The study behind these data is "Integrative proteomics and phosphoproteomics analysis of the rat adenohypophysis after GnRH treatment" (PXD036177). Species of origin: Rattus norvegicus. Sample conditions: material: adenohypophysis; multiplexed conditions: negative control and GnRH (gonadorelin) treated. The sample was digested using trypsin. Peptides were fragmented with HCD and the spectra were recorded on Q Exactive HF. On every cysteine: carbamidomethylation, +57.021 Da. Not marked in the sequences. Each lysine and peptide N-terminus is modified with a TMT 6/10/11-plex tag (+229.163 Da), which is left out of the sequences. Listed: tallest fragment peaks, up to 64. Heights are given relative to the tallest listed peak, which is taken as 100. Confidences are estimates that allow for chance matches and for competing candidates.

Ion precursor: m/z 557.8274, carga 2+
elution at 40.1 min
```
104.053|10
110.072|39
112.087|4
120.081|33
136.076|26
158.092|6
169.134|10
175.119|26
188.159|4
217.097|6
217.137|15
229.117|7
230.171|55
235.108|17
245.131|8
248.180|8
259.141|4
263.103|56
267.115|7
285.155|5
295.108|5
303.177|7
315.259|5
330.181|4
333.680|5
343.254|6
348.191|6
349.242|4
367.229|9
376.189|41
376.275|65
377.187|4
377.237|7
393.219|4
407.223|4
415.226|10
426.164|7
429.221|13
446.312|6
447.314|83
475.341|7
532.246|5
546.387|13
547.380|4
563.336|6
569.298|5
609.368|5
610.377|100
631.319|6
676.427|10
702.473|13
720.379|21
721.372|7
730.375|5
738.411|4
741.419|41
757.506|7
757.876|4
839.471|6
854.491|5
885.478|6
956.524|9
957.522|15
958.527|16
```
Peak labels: 175.119 is y1; 738.411 is y6; 377.237 is b1; 563.336 is b3; 676.427 is b4; 839.471 is b5; 158.092 is y1-NH3; 259.141 is y2-NH3; 349.242 is a1; 112.087 is imm. R-NH3; 120.081 is imm. F; 136.076 is imm. Y; 230.171 is intact tag
Proposed sequence: FVSLYTR, probability 90%
Modified residues: only the fixed ones
Calculated monoisotopic mass: 1113.6385 Da
Matched intensity: 20%
Cleavages seen: 5 of 6
Protein match: Thyroid hormone receptor interactor 4 (Trip4, A0ABK0LWZ7)
Position in protein: 304-310
Organism: Rattus norvegicus
Order not fixed by the main ion series: V2-S3